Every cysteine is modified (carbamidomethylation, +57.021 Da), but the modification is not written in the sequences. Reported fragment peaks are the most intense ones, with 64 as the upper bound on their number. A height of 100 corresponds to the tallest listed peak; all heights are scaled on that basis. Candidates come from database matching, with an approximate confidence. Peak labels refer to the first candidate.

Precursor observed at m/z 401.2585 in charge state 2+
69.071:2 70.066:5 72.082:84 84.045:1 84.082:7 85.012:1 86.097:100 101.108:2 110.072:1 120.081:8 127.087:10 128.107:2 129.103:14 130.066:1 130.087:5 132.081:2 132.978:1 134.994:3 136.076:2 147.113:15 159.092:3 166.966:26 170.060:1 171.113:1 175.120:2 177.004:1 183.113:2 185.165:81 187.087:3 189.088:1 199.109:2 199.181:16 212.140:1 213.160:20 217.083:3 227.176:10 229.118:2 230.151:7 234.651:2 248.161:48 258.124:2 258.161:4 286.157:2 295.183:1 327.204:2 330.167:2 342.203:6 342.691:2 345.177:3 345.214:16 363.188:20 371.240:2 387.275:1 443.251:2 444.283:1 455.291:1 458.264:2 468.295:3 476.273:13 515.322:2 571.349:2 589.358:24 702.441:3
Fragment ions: 147.113 = y1; 248.161 = y2; 363.188 = y3; 476.273 = y4; 589.358 = y5; 295.183 = y5 2+; 702.441 = y6; 213.160 = b2; 129.103 = y1-H2O; 130.087 = y1-NH3; 230.151 = y2-H2O; 345.177 = y3-H2O; 458.264 = y4-H2O; 571.349 = y5-H2O; 185.165 = a2; 189.088 = internal DT-CO; 199.181 = internal II-CO; 217.083 = internal DT; 227.176 = internal II; 229.118 = internal ID; 330.167 = internal IDT; 342.203 = internal IID; 443.251 = internal IIDT; 455.291 = internal IIID; 72.082 = Imm-V; 84.082 = Imm-K-NH3; 86.097 = Imm-L/I; 101.108 = Imm-K
Peptide candidates:
* VIIIDTK: almost certain, 99%
Modifications: none
Formula: C37H68N8O11
Precursor error: +2.1 ppm
Bonds covered: 6 of 6
Organism: Gibberella zeae
Precursor neutral mass: 800.502 Da

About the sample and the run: Species of origin: Fusarium graminearum. Experimental condition: extract: stress granule-enriched fraction. Digestion of the proteins employed trypsin. The data come from Q Exactive.